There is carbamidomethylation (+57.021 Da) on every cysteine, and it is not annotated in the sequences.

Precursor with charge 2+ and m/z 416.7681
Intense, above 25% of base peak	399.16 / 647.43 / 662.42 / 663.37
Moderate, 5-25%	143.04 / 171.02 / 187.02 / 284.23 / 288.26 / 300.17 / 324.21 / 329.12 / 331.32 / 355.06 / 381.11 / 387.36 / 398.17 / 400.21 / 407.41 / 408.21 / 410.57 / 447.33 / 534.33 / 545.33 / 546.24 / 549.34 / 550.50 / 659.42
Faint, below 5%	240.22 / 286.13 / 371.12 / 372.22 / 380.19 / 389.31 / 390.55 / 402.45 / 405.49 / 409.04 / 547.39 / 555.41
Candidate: AVLFALAK (99%)
Mods: none
Elemental formula: C41H69N9O9
Calculated mass: 831.5218 Da
Matched intensity: 38%
Bonds covered: 3 of 7
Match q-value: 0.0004
Protein match: valine--tRNA ligase (KP509_08G062000, A0A8T2U657)
Residues: 852-859
Observed mass: 831.522 Da
Peak labels:
  331.32 y3
  549.34 y5
  662.42 y6
  171.02 b2
  284.23 b3
  143.04 a2
  550.50 y5 iso1
  663.37 y6 iso1

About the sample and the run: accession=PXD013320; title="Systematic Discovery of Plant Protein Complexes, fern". The sample was prepared from Ceratopteris richardii. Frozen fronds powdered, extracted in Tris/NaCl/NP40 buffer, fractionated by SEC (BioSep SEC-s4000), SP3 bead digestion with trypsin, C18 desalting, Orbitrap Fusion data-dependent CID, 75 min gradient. Experimental condition: run type: fraction series; material: frond extract; extract: native extract, size exclusion chromatography. Proteolysis: trypsin. Spectra from Orbitrap Fusion. Expect fragment mass errors of up to 0.5 m/z.